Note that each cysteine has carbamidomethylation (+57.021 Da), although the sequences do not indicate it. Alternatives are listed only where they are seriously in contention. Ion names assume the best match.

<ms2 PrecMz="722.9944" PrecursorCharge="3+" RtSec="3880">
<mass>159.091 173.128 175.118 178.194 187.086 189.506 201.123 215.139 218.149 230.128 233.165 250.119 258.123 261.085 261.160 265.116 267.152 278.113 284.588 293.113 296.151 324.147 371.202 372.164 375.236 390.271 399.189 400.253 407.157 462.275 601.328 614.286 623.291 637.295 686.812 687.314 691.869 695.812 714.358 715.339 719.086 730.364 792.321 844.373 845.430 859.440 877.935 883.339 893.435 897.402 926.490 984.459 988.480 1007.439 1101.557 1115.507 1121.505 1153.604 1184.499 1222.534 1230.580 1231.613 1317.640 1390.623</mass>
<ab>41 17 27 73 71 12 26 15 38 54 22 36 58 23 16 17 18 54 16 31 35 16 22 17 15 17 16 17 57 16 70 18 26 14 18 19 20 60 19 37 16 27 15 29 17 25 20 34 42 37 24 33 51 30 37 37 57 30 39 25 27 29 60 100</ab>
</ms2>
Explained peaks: 159.091 immonium W | 230.128 a2 | 258.123 b2 | 371.202 y3 | 372.164 b3 | 407.157 internal NYE | 614.286 y5 | 686.812 y12-H2O++ | 687.314 y12-NH3++ | 695.812 y12++ | 715.339 y6 | 844.373 y7 | 1007.439 y8 | 1121.505 y9 | 1222.534 y10 | 1390.623 y12
Sequences that fit:
1. AWNYELPATNYETQDSHK: near certain, 99%
PTMs: none; Theoretical neutral mass: 2165.9654 Da; Protein match: Prominin-1 (PROM1, O43490); Protein positions: 31-48; Organism: Homo sapiens; Precursor neutral mass: 2165.961 Da; Order not fixed by the main ion series: A1-W2, Y4-L6, P7-A8, Q14-D15, S16-K18
Apparently also in the isolation window: KSEIEYYAMLAK/2 at m/z 723.37, with 218.149 y2 | 462.275 y4 | 859.440 y7 | 984.459 b8 | 988.480 y8 | 1101.557 y9 | 1115.507 b9 | 1317.640 y11

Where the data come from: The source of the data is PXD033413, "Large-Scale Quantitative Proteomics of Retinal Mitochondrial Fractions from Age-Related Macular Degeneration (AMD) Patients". The sample was obtained from Homo sapiens. Sample details: material: retinal pigment epithelium, organelle-enriched fraction; clinical group: no AMD (Minnesota Grading System stage 1). Digestion enzyme: trypsin. The measurements were made on Orbitrap Fusion Lumos.